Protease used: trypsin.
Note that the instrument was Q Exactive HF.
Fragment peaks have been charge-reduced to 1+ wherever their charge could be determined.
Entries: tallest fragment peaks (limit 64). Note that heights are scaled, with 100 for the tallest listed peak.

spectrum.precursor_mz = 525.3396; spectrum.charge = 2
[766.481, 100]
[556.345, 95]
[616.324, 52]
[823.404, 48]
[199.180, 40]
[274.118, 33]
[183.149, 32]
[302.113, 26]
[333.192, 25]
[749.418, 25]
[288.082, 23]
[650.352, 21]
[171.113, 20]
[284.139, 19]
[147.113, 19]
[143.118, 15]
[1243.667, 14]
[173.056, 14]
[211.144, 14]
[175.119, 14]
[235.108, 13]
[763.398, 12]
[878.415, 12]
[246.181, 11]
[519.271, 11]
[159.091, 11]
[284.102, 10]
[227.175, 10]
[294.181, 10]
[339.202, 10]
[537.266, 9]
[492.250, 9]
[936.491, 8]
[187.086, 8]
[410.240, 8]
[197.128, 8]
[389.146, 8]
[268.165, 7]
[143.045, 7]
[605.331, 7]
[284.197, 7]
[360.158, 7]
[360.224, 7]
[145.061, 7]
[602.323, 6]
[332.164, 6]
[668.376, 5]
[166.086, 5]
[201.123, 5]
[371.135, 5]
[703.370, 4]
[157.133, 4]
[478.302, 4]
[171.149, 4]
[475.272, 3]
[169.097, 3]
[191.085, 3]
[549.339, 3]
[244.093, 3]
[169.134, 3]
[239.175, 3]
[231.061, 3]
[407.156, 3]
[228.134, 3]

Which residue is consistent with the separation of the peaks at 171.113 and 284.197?
The gap is 113.084, which matches leucine or isoleucine (L/I), residue mass 113.084.

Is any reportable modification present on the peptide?
None to report.

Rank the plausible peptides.
GLLPIPVAAAK
Posterior probability: 99%

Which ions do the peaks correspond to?
143.118 a_2, 147.113 y_1, 171.113 b_2, 201.123 y_2-17, 268.165 int. PVA, 284.197 b_3, 339.202 int. PVAA, 360.224 y_4, 410.240 int. PVAAA, 478.302 int. PIPVA, 549.339 int. PIPVAA, 556.345 y_6, 766.481 y_8

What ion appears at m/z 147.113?
m/z 147.113 is y_1: the last residue (K), charge 1+.

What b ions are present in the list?
b2 and b3.

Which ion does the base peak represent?
m/z 766.481 represents y_8, namely the last 8 residues (PIPVAAAK), charge 1+.